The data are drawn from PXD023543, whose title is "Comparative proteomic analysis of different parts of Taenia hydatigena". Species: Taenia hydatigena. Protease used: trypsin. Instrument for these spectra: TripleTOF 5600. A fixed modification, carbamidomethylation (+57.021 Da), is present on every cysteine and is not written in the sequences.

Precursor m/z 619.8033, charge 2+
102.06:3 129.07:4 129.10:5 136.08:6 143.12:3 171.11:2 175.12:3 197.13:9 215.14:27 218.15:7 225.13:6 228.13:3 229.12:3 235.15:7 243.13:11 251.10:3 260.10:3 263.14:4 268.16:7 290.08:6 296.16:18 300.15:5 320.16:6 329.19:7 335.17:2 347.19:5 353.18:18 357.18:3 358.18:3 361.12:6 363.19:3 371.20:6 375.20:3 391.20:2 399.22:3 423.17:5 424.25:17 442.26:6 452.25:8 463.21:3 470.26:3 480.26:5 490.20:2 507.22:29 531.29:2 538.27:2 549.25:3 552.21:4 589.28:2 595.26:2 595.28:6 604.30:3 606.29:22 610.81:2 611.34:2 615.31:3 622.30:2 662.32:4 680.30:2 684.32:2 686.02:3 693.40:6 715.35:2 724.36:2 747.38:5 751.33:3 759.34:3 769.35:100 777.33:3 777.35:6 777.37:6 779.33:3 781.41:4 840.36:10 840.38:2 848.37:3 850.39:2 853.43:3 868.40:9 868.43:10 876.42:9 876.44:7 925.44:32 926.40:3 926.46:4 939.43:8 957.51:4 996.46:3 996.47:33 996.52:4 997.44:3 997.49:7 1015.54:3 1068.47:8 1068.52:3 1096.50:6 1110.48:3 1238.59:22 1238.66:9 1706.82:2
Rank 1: ELAGVYVCEAK
Confidence: very strong
Mods: only the fixed ones | Molecular formula: C54H87N13O18S | Bonds covered: 8 of 10 | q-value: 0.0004 | Protein match: Basement membrane-specific heparan sulfate proteoglycan core protein (TcWFU_005152, A0ABR4QRE0) | Position in protein: 2673-2683 | Order not shown by the fragments: E1-L2, A10-K11
Marked peaks: 129.10: y(1)-H2O; 136.08: Imm-Y; 215.14: a(2); 218.15: y(2); 225.13: b(2)-H2O; 228.13: int(AGV); 243.13: b(2); 260.10: int(VC); 263.14: int(VY); 290.08: int(CE); 296.16: b(3)-H2O; 320.16: int(GVY); 329.19: y(3)-H2O; 347.19: y(3); 353.18: b(4)-H2O; 361.12: int(CEA); 371.20: b(4); 452.25: b(5)-H2O; 470.26: b(5); 490.20: y(4)-NH3; 507.22: y(4); 552.21: int(YVCE); 606.29: y(5); 610.81: precursor-H2O^2+; 615.31: b(6)-H2O; 769.35: y(6); 868.43: y(7); 925.44: y(8); 996.47: y(9)